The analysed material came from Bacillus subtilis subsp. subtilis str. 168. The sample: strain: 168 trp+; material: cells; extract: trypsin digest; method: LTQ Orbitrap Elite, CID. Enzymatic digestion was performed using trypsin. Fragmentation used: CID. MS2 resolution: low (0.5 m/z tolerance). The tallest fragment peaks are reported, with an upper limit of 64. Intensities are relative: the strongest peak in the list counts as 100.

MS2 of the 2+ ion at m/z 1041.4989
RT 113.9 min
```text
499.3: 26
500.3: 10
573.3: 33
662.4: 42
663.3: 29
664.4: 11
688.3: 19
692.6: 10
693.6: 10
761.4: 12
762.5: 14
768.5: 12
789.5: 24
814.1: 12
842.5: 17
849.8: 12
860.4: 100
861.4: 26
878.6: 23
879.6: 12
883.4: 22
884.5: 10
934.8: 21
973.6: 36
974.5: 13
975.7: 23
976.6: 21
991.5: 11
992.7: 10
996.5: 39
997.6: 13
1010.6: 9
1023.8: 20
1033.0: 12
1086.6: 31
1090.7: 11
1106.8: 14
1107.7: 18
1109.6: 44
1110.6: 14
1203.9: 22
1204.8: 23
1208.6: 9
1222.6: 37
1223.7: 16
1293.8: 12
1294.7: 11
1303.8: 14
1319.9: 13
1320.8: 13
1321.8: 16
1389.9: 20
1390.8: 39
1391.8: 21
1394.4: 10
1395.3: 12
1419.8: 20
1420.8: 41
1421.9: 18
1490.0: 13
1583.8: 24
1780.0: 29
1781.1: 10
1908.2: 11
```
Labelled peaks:
573.3,y5
688.3,y6 +D
789.5,y7 +T
860.4,y8 +A
973.6,y9 +I
1086.6,y10 +L
693.6,y13^2 +ADI
768.5,b7
883.4,b8 +D
996.5,b9 +I
1109.6,b10 +L
1222.6,b11 +I
1293.8,b12 +A
842.5,y8-18
861.4,y8 isotope
884.5,b8 isotope
974.5,y9 isotope
997.6,b9 isotope
1110.6,b10 isotope
1223.7,b11 isotope
1294.7,b12 isotope
Peptide call: [+26.0157]-LGEEQNADILIATDPDADR [highly likely, 90%]
Monoisotopic mass: 2080.9913 Da
Matched intensity: 41%
Backbone bonds with an ion: 9 of 18
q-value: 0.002
From protein: Phosphoglucomutase (pgcA, P18159)
Species: Bacillus subtilis
Observed mass: 2080.983 Da
Order not shown by the fragments: L1-N6, P15-R19